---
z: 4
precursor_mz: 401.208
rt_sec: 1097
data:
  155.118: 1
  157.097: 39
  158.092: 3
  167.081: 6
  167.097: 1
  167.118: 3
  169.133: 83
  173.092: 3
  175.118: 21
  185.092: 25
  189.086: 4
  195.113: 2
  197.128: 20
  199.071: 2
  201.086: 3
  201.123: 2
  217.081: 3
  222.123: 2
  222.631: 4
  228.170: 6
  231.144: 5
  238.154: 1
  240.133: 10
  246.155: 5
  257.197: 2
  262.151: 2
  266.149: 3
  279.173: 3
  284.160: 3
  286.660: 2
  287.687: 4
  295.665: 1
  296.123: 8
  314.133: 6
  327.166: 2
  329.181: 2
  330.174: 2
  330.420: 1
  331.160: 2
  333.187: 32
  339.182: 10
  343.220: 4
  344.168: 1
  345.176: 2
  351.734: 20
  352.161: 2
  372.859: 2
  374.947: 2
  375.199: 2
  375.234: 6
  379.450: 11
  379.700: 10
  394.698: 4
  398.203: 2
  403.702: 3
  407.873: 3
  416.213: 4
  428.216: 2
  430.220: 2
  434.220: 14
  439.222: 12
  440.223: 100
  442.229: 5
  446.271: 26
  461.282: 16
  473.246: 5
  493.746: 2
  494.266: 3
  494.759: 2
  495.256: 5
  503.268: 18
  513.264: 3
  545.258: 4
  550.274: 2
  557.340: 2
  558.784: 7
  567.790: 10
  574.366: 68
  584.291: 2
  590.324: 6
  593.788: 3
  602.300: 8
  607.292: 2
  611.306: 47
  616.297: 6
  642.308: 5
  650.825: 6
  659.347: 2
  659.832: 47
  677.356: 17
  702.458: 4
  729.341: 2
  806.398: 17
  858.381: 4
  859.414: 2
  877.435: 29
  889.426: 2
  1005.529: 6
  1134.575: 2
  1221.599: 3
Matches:
1. SPVPSEKAESEKSAR, 99%
Chemical formula: C66H112N20O26
Backbone bonds with an ion: 14 of 14
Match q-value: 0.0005
Protein: Neurofilament protein (NF220, Q25388)
Ion assignments: a_2 (157.10); y_1-NH3 (158.09); b_2-H2O (167.08); y_3²⁺ (167.10); int PV-CO (169.13); int AE-CO (173.09); y_1 (175.12); b_2 (185.09); int SE-CO (189.09); int PV (197.13); int SE-H2O (199.07); int AE (201.09); int SE (217.08); y_4-NH3²⁺ (222.63); y_4²⁺ (231.14); y_2 (246.16); b_3-H2O (266.15); b_3 (284.16); y_5-H2O²⁺ (286.66); y_5²⁺ (295.67); int PSE-H2O (296.12); int PSE (314.13); int SEK-H2O (327.17); int EKA (329.18); y_6-H2O²⁺ (330.17); y_12⁴⁺ (330.42); y_3 (333.19); y_6²⁺ (339.18); int SEK (345.18); y_14⁴⁺ (379.45); y_14⁴⁺ 13C (379.70); y_7-H2O²⁺ (394.70); y_7²⁺ (403.70); y_11³⁺ (407.87); int SEKA (416.21); y_8-H2O²⁺ (430.22); y_8²⁺ (439.22); y_12³⁺ (440.22); int PSEK (442.23); y_4 (461.28); y_13³⁺ (473.25); y_9-H2O²⁺ (494.27); y_9-NH3²⁺ (494.76); y_9²⁺ (503.27); int PSEKA (513.26); y_10-H2O²⁺ (558.78); y_10²⁺ (567.79); y_5 (590.32); y_11-H2O²⁺ (602.30); y_11²⁺ (611.31); int PSEKAE (642.31); y_12-H2O²⁺ (650.83); y_6-H2O (659.35); y_12²⁺ (659.83); y_6 (677.36); y_7 (806.40); y_8 (877.44); y_9 (1005.53); y_10 (1134.58); y_11 (1221.60)

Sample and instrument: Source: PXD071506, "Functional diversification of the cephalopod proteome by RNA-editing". The study covers Homo sapiens and Doryteuthis pealeii. The enzyme used for digestion was trypsin. Fragmentation by HCD; spectra measured on Orbitrap Exploris 480.